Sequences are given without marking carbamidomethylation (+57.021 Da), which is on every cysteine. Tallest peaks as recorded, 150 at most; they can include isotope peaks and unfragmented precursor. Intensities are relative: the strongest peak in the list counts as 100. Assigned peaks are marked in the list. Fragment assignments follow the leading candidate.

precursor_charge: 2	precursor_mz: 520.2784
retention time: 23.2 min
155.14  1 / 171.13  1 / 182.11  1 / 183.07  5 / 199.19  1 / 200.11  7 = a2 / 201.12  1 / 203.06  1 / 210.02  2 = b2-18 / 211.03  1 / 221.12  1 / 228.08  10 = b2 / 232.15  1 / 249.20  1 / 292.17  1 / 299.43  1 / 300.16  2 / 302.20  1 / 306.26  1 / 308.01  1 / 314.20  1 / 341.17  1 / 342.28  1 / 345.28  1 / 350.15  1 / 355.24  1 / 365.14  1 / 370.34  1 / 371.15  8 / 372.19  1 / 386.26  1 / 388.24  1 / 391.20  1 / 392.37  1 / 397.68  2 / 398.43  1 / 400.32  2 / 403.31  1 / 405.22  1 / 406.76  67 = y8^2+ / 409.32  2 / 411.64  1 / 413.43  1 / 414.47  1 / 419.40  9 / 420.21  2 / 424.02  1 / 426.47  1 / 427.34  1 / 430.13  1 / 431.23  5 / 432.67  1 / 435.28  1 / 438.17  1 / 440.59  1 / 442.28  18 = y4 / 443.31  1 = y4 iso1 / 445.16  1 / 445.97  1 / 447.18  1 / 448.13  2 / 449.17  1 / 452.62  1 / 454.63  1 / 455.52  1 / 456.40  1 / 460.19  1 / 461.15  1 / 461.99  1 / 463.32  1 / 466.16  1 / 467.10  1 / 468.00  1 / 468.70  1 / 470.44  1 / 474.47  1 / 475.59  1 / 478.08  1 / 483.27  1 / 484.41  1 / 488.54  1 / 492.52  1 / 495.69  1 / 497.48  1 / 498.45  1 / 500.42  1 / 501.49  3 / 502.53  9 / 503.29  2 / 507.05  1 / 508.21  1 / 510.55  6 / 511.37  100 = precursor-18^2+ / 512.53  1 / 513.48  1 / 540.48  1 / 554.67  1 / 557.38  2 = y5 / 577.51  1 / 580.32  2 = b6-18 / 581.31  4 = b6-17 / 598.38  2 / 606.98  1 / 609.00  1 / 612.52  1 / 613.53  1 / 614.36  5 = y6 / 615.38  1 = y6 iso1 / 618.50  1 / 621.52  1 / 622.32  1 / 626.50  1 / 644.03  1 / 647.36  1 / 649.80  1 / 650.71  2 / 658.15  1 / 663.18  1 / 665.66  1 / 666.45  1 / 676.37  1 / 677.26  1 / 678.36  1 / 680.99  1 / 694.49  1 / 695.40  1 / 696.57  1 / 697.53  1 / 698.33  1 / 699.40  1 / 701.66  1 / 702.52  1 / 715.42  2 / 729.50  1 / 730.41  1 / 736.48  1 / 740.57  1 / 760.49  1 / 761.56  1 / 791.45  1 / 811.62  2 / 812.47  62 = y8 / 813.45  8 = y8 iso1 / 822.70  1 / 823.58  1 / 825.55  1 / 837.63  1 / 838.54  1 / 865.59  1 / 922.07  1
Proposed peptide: QVPTGDPLGR
Est. probability: 0.99
Monoisotopic mass: 1038.5458 Da; Precursor mass error: -3.4 ppm; Explained intensity: 67%; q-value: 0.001; Specificity: one end was not made by the enzyme; Order not shown by the fragments: Q1-V2, P3-T4, P7-R10

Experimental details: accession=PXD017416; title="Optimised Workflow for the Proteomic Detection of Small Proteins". Species of origin: Bacillus subtilis subsp. subtilis str. 168. Conditions of this sample: strain: 168 trp+; material: cells (intracellular proteins); extract: Arg-C digest; method: LTQ Orbitrap Elite, CID. The data were collected using CID fragmentation. Fragments were measured at unit resolution, so match them within 0.5 m/z.